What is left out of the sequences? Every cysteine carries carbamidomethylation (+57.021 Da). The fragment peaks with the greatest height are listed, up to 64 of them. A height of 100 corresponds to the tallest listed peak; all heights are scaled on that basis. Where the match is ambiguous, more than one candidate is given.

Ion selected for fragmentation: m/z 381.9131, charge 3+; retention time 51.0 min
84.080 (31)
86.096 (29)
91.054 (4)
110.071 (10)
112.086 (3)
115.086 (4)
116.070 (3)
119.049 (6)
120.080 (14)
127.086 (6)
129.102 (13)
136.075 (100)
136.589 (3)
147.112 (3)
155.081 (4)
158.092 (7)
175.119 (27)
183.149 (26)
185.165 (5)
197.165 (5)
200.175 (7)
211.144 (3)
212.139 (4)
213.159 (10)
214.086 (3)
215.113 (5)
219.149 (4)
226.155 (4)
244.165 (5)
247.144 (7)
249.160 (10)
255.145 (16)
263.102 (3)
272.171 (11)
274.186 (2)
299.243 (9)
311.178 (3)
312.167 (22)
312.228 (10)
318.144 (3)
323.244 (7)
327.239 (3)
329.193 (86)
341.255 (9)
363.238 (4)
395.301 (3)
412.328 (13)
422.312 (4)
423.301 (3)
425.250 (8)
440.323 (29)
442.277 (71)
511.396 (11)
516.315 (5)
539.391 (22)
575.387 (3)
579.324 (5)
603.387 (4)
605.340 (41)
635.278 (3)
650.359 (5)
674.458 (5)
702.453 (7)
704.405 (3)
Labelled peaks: 136.08: imm Y; 329.19: y3; 442.28: y4; 605.34: y5; 84.08: imm K-NH3; 440.32: b4; 86.10: imm L/I; 175.12: y1; 312.17: y3-NH3; 539.39: b5; 255.15: y2-NH3; 412.33: a4; 272.17: y2; 511.40: a5; 213.16: int(VL); 312.23: int(VLV); 341.26: b3; 425.25: y4-NH3; 702.45: b6; 323.24: b3-H2O; 200.18: a2; 158.09: y1-NH3; 127.09: int(GP-CO); 185.17: int(VL-CO); 674.46: a6; 422.31: b4-H2O; 155.08: int(GP); 704.41: y6; 423.30: b4-NH3; 136.59: y2²⁺; 112.09: imm R-NH3; 211.14: b2-NH3
Best match: KVLVVYLGPR
Match confidence: 0.99
Share of listed intensity explained: 77%
Bond coverage: 7 of 9
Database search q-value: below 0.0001
Protein: Uncharacterized protein (TGME49_217680, S8EUV4)
Location: 1347-1356
Organism: Toxoplasma gondii

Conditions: Source organism: Toxoplasma gondii ME49. Sample details: strain: ME49; extract: in-gel tryptic digest. Enzyme used for proteolysis: trypsin. For these measurements the instrument was Orbitrap Eclipse.